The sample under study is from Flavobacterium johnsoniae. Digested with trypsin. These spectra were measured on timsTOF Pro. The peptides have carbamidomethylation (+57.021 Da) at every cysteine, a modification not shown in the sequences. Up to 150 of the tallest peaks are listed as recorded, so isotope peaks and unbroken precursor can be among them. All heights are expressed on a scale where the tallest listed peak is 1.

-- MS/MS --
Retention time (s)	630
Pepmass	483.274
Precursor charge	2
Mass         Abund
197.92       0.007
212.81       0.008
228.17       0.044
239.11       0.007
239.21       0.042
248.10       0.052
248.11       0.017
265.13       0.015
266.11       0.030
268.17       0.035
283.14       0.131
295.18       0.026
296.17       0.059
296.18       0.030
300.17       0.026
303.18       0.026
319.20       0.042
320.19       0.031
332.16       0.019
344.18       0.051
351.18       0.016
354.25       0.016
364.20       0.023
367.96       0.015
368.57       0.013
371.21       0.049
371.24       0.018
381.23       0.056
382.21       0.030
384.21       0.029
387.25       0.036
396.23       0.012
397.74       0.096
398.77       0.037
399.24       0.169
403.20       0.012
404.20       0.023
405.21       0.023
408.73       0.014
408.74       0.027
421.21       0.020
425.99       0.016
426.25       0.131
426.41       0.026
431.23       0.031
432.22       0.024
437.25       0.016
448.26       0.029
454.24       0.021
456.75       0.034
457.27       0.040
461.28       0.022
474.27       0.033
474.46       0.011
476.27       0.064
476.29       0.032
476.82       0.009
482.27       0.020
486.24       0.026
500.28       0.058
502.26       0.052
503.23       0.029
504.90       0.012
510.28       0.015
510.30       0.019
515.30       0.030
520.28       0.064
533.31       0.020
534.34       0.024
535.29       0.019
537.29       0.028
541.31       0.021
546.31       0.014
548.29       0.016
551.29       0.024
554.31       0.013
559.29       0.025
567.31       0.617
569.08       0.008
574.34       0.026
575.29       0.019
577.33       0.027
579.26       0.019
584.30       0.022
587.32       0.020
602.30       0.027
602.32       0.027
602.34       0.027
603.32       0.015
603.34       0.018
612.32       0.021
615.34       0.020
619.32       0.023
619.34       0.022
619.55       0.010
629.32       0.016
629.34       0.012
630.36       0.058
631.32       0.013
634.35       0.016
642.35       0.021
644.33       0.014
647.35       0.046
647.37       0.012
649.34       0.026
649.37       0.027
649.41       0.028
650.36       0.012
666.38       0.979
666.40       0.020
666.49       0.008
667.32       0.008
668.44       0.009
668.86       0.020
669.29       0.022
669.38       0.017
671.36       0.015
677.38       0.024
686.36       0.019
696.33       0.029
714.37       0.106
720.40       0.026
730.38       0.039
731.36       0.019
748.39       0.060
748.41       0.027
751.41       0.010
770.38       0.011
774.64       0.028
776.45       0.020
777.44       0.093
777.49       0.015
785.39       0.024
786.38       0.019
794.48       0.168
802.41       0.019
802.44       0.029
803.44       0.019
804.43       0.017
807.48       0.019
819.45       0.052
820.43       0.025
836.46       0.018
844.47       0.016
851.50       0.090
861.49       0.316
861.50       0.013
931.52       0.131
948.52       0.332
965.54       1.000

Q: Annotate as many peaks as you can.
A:
y3	319.20
y5	567.31
y6	666.38
y7	794.48
y7^2	397.74
y8	851.50
y8^2	426.25
b3	300.17
b4	399.24
b5	500.28
b6	647.35
b7	748.39
b8	819.45
y4-H2O	448.26
y7-H2O	776.45
y7-NH3	777.44
b3-NH3	283.14
b4-H2O	381.23
b4-NH3	382.21
b6-H2O	629.34
b7-H2O	730.38
b8-NH3	802.41
a7	720.40
prec-H2O^2	474.27
prec	965.54
int(KV)	228.17
int(TFTA)	421.21
int(KVTF)	476.29

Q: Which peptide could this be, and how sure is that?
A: {"NGKVTFTAK": "99%"}